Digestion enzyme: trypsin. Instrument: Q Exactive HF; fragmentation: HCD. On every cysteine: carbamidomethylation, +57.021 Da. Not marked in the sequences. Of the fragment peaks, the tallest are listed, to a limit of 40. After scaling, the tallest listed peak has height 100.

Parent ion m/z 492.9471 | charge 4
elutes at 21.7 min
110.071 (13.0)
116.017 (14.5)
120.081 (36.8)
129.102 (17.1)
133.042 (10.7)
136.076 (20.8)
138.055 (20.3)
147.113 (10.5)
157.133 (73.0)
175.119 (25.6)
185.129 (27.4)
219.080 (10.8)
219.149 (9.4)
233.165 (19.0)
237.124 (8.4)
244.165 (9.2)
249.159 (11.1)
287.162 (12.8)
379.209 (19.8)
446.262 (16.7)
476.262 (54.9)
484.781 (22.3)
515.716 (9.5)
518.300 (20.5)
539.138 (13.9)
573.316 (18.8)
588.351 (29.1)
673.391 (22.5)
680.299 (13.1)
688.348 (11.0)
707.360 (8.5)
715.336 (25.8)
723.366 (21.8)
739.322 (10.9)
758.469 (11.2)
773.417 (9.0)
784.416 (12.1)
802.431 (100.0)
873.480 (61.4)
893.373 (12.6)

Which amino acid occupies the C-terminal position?
The residue is arginine (R).

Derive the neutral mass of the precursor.
Result 1967.759 Da; calc: (m/z − 1.00728) × 4.

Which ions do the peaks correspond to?
175.119 = y1, 379.209 = y3, 476.262 = y4, 573.316 = y5, 287.162 = y5++, 893.373 = y7, 515.716 = y8++, 680.299 = y11++, 219.080 = b2, 539.138 = b4, 110.071 = Imm-H, 120.081 = Imm-F, 133.042 = Imm-C(cam)

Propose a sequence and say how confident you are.
AM[+15.9949]CCADLTHCCPPGFR (99%)